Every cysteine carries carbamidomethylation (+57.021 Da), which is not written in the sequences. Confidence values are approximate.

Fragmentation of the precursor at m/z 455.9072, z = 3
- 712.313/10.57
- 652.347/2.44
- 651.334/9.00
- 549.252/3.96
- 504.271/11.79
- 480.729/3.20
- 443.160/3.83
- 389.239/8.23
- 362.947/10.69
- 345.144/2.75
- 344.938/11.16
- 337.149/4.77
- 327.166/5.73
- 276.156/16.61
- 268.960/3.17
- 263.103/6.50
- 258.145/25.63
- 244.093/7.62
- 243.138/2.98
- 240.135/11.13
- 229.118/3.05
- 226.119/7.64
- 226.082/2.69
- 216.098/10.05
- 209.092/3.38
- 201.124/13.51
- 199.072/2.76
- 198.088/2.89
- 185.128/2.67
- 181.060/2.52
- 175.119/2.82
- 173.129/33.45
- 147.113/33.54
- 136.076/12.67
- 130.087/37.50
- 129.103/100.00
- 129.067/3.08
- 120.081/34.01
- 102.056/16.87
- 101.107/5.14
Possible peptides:
1) KTNENKFDIEK (99%)
Mods: none
Chemical formula: C59H96N16O21
Theoretical neutral mass: 1364.6936 Da
Precursor mass error: +4.5 ppm
Stretches of unproven order: K1-K6
Peaks accounted for: 129.103 y1-H2O | 130.087 y1-NH3 | 120.081 imm. F | 147.113 y1 | 258.145 y2-H2O | 102.056 imm. E | 276.156 y2 | 504.271 y4 | 651.334 y5 | 389.239 y3 | 327.166 b3-NH3 | 101.107 a1 | 480.729 b8-NH3++ | 345.144 internal TNE

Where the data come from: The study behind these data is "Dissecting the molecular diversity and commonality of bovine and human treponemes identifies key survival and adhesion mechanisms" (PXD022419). Proteins were digested with trypsin. Instrument: Q Exactive.